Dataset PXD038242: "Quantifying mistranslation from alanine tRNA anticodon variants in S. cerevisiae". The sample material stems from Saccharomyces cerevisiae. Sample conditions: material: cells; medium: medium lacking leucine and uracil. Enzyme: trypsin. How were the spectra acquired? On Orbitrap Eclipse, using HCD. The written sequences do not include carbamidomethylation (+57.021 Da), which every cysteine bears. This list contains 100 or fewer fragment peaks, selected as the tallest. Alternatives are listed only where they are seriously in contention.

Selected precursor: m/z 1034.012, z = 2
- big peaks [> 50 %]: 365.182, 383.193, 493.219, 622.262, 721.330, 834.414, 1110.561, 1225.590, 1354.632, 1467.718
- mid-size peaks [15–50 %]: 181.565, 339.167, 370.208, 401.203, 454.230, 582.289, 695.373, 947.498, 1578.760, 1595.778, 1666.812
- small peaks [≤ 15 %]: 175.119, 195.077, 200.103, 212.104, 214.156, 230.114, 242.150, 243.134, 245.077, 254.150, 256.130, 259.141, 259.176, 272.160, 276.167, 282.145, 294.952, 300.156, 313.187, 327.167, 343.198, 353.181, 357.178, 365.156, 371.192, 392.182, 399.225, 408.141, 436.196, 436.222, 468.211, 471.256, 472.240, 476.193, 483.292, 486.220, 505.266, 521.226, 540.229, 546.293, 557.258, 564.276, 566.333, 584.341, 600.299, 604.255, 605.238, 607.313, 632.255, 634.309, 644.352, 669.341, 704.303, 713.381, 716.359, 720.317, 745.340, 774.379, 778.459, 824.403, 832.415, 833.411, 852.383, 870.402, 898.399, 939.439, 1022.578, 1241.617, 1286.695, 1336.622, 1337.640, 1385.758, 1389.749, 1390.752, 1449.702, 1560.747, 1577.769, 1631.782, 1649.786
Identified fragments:
  175.119 y1 +R
  276.167 y2 +T
  436.196 y3 +C
  493.219 y4 +G
  622.262 y5 +E
  721.330 y6 +V
  834.414 y7 +L
  947.498 y8 +L
  1110.561 y9 +Y
  1225.590 y10 +D
  1354.632 y11 +E
  1467.718 y12 +L
  1595.778 y13 +Q
  1666.812 y14 +A
  401.203 b3 +ETK(ac)
  472.240 b4 +A
  600.299 b5 +Q
  713.381 b6 +L
  259.141 y2-NH3
  476.193 y4-NH3
  604.255 y5-H2O
  605.238 y5-NH3
  704.303 y6-NH3
  1336.622 y11-H2O
  1449.702 y12-H2O
  1577.769 y13-H2O
  1578.760 y13-NH3
  1649.786 y14-NH3
  383.193 b3-H2O
  454.230 b4-H2O
  582.289 b5-H2O
  695.373 b6-H2O
  939.439 b8-H2O
  200.103 internal AQ
  214.156 internal K(ac)A-CO
  242.150 internal K(ac)A
  243.134 internal LE
  245.077 internal ED
  254.150 internal TK(ac)-H2O
  272.160 internal TK(ac)
  313.187 internal AQL
  343.198 internal TK(ac)A
  353.181 internal QLE-H2O
  370.208 internal K(ac)AQ
  371.192 internal QLE
  392.182 internal DYL
  399.225 internal LVEG
  408.141 internal EDY
  471.256 internal TK(ac)AQ
  483.292 internal K(ac)AQL
  486.220 internal QLED
  505.266 internal DYLL
  521.226 internal LEDY
First choice: ETK(ac)AQLEDYLLVEGCTR
Certainty: high, 98%
Mods: acetylation on K3
Chemical formula: C88H143N23O32S
Calculated mass: 2065.9990 Da
Backbone bonds with an ion: 14 of 16
Protein's organism: Saccharomyces cerevisiae
Precursor neutral mass: 2066.009 Da
Order not fixed by the main ion series: E1-K3